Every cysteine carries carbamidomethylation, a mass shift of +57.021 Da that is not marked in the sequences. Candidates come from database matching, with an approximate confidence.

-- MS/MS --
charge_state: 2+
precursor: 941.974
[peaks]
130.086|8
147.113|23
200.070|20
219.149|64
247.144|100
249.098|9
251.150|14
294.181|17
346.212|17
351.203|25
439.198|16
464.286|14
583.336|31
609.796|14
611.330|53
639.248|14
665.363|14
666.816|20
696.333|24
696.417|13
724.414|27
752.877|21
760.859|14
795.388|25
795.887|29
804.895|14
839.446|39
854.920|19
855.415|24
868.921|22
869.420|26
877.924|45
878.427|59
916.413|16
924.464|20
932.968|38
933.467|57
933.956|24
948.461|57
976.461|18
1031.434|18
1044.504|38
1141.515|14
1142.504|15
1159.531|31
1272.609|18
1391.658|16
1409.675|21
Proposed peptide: VFVQHIDVLENSLGFK, carrying a calcium ion in place of two protons (+37.947 Da) at an undetermined site
Posterior probability: 0.90
Competing matches: none
Observed mass: 1881.933 Da
Peak assignments: 147.113 (y1), 294.181 (y2), 351.203 (y3), 464.286 (y4), 665.363 (y6), 1044.504 (y9), 1159.531 (y10), 1272.609 (y11), 1409.675 (y12), 247.144 (b2), 346.212 (b3), 611.330 (b5), 724.414 (b6), 839.446 (b7), 609.796 (b10 2+), 666.816 (b11 2+), 795.388 (b14 2+), 868.921 (b15 2+), 130.086 (y1-NH3), 1141.515 (y10-H2O), 1142.504 (y10-NH3), 1391.658 (y12-H2O), 696.333 (y12-H2O 2+), 760.859 (y13-NH3 2+), 219.149 (a2), 583.336 (a5), 696.417 (a6), 932.968 (p-H2O 2+), 933.467 (p-NH3 2+), 251.150 (internal HI), 795.887 (b14 2+ isotope), 869.420 (b15 2+ isotope)

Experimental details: The analysed material came from Rattus norvegicus. The proteins underwent trypsin digestion.